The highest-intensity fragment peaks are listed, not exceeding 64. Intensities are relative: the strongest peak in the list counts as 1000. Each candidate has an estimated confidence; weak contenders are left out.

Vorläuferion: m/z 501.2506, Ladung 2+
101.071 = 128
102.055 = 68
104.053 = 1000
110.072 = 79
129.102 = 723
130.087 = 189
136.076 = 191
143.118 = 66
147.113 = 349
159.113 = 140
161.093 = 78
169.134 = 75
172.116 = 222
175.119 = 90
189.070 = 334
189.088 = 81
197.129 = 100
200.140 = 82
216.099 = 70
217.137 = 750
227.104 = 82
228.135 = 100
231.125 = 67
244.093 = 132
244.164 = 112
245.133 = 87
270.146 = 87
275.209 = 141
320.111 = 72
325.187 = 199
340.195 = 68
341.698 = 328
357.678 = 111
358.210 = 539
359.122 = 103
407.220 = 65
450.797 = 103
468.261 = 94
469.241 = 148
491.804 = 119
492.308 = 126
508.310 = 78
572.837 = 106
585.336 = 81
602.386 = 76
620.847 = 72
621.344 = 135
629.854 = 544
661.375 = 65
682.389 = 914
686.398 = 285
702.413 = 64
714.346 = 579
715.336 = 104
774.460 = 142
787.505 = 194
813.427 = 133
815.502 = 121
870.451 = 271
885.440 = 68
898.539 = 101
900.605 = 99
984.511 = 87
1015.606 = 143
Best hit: MGMPVQPNK - confident, 99%
PTMs: none | Precursor error: +3.2 ppm | Matched intensity: 45% | Backbone bonds with an ion: 6 of 8 | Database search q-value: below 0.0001 | Protein match: 2-isopropylmalate synthase (Celly_2672, F0RAC6) | Location: 277-285 | Measured neutral mass: 1000.487 Da
Labelled peaks:
mz,ion
101.071,Imm-Q
104.053,Imm-M
129.102,y1-H2O
130.087,y1-NH3
147.113,y1
189.070,b2
320.111,b3
325.187,int(PVQ)
341.698,y6²⁺
358.210,y3
407.220,y7²⁺
469.241,y4-NH3
585.336,y5
682.389,y6
813.427,y7
870.451,y8

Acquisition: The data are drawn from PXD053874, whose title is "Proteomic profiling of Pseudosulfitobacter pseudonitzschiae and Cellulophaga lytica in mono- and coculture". The study's record names Cellulophaga lytica and Pseudosulfitobacter pseudonitzschiae. Cells harvested from RMAR agar plates, lysed in SDS/DTT buffer by sonication, digested using protein aggregation capture on microparticles; nano-LC (nLC1000) Orbitrap Exploris 480 data-dependent MS/MS, label-free quantification with MaxQuant. The sample: material: cells from agar colonies; medium: RMAR agar (1.2% agar). Enzyme used for proteolysis: trypsin. Recorded with HCD fragmentation (instrument: Orbitrap Exploris 480).